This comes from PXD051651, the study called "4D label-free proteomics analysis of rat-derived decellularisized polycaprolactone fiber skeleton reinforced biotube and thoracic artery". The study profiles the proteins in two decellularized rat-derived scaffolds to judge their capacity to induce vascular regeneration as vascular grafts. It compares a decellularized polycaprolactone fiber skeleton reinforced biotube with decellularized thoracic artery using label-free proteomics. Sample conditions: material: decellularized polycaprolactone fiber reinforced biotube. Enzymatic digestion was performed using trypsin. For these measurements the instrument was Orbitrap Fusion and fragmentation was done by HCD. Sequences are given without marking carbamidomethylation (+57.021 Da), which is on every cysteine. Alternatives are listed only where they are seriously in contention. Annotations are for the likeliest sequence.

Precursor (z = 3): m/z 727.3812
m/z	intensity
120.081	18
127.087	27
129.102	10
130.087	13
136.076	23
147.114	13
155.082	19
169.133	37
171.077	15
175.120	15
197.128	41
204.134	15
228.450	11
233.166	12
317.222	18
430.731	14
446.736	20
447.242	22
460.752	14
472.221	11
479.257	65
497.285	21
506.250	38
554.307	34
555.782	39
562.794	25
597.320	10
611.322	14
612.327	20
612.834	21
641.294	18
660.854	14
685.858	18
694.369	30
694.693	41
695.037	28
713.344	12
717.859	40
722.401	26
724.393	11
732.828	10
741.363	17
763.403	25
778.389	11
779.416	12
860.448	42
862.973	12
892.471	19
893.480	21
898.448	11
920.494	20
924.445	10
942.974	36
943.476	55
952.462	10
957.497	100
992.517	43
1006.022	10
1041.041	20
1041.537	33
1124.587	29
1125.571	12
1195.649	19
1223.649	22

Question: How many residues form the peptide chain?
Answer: The peptide is 19 residues long.

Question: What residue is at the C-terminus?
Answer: K = lysine.

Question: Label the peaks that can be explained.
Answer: 147.114 (y_1), 204.134 (y_2), 317.222 (y_3), 763.403 (y_7), 860.448 (y_8), 430.731 (y_8^2), 957.497 (y_9), 479.257 (y_9^2), 862.973 (y_15^2), 942.974 (y_16^2), 992.517 (y_17^2), 1041.041 (y_18^2), 197.128 (b_2), 555.782 (b_9^2), 1223.649 (b_10), 612.327 (b_10^2), 660.854 (b_11^2), 129.102 (y_1-18), 130.087 (y_1-17), 169.133 (a_2), 1195.649 (a_10), 641.294 (PPPYAD internal), 136.076 (Y immonium), 943.476 (y_16^2 iso1), 1041.537 (y_18^2 iso1)

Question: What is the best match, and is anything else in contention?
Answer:
#1 VPVCQRPICIPPPYADLGK 99%

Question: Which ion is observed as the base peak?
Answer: At m/z 957.497 the ion is y_9, which denotes the last 9 residues (PPPYADLGK), charge 1+.

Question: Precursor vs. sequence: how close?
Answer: The calculated m/z comes out at 727.3833, for an error of -2.9 ppm.